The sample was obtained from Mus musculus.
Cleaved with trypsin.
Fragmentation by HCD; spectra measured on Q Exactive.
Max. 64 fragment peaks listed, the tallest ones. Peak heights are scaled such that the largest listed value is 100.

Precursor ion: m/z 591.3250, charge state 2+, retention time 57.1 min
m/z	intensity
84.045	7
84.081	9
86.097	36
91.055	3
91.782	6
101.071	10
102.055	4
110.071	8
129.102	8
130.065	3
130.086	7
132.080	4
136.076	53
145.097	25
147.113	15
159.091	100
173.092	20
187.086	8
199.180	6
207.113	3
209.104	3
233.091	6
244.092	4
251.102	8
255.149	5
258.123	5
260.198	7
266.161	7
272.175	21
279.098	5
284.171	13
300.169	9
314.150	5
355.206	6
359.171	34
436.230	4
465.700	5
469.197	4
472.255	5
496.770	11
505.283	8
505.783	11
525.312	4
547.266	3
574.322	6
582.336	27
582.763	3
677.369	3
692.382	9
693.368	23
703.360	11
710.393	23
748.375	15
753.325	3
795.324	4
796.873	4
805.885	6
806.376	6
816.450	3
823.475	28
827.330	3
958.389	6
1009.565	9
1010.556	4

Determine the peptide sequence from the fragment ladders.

Neutral mass 1180.635 Da (precursor m/z 591.3250, 2+).

y series read C-terminus first; origin at water plus a proton (19.018):
y1 147.113: +128.095 = K
y2 284.171: +137.058 = H
y3 355.206: +71.035 = A
y5 525.312: +170.106 = possibly A + V, or G + L/I
y6 582.336: +57.024 = G
y7 710.393: +128.057 = Q
y8 823.475: +113.082 = L/I
y9 1009.565: +186.090 = W
Difference between MH+ and the last y ion: 172.08 = possibly A + T

b series (read from the N-terminus; start 1.007, a proton):
b2 173.092: +172.085 = possibly A + T
b3 359.171: +186.079 = W
b4 472.255: +113.084 = L/I

Together the steps give [172.085 Da]WLQG[170.106 Da]AHK, with each open stretch written as its mass. L stands for leucine or isoleucine, which have the same mass.

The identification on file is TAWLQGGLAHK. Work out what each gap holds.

The gap of 172.085 is TA, calculated 172.085.
The gap of 170.106 is GL, calculated 170.106.
Its calculated mass is 1180.635 Da, and the precursor gives 1180.635.

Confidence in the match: 99%
Labelled peaks:
84.045: Q-NH3 immonium
84.081: K-NH3 immonium
86.097: L/I immonium
101.071: Q immonium
110.071: H immonium
129.102: y1-H2O
130.086: y1-NH3
145.097: a2
147.113: y1
159.091: W immonium
173.092: b2
209.104: internal-AH
258.123: internal-AW
266.161: y2-H2O
272.175: internal-WL-CO
284.171: y2
300.169: internal-WL
355.206: y3
359.171: b3
472.255: b4
496.770: y9-NH3++
505.283: y9++
525.312: y5
582.336: y6
693.368: y7-NH3
710.393: y7
823.475: y8
1009.565: y9